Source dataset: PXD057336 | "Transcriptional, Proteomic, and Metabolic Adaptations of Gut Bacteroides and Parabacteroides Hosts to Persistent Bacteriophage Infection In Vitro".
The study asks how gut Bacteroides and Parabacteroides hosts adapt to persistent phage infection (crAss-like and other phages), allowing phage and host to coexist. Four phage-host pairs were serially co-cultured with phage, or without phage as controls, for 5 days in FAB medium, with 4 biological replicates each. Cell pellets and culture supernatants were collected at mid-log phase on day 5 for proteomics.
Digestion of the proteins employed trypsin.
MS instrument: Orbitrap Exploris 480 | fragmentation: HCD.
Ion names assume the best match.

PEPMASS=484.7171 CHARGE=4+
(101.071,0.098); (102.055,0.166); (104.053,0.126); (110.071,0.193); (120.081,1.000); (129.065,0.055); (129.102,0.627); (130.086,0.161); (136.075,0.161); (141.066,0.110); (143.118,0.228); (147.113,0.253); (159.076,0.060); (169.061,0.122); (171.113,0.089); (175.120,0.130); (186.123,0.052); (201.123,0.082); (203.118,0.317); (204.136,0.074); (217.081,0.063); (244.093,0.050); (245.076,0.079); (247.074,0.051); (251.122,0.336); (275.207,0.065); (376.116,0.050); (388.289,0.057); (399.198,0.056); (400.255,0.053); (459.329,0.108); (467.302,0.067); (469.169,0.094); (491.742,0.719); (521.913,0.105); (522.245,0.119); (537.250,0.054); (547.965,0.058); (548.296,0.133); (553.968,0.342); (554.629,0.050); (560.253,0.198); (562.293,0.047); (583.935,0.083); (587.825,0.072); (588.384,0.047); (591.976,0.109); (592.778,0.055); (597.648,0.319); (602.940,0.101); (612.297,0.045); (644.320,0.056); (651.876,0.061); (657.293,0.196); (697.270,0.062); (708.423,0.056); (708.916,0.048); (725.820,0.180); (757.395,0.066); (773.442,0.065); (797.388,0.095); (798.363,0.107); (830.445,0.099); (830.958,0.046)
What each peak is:
147.113 y1
204.136 y2
491.742 y8^2
592.778 y10^2
657.293 y11^2
725.820 y12^2
521.913 y13^3
560.253 y14^3
583.935 y15^3
602.940 y16^3
129.102 y1-H2O
130.086 y1-NH3
186.123 y2-H2O
169.061 b2-H2O
102.055 a1
159.076 a2
101.071 internal GA-CO
129.065 internal GA
217.081 internal ES
244.093 internal GAD
469.169 internal HESD
110.071 imm. H
120.081 imm. F
522.245 y13^3+i
Best match: EGADIHESDVRDFC(cam)TGK
Chance of being right: 0.99
Elemental formula: C79H122N24O31S
Calculated mass: 1934.8429 Da
Mass error: -1.8 ppm
Bond coverage: 10 of 16
Precursor neutral mass: 1934.839 Da